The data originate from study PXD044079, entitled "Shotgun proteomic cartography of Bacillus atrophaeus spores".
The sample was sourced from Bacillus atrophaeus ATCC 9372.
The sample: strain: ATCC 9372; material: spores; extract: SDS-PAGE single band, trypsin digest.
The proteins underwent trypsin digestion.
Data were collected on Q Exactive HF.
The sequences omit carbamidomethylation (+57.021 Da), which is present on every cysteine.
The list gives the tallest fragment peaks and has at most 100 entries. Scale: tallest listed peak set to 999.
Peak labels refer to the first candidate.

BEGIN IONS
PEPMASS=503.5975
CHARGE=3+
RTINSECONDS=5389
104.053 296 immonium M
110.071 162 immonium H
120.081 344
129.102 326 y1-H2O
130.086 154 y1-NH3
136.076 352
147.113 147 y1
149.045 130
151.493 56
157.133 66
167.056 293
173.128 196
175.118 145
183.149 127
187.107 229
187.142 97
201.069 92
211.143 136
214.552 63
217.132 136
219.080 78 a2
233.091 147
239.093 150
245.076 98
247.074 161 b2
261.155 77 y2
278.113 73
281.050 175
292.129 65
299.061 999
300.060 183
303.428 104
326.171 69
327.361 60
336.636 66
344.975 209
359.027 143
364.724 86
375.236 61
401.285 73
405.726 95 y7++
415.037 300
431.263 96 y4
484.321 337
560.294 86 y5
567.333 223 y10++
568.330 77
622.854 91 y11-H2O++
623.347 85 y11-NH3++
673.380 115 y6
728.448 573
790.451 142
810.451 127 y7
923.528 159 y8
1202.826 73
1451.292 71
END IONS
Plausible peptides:
1. MDEPILHIEGLNK, 99%
Modified residues: none; Theoretical neutral mass: 1507.7705 Da; Matched intensity: 27%; Bond coverage: 9 of 12; Protein: ABC transporter ATP-binding protein (BATR1942_20975, A0ABN3ZHP2); Protein positions: 1-13; Neutral mass: 1507.771 Da; Residues the ladder does not order: M1-D2, P4-I5, G10-L11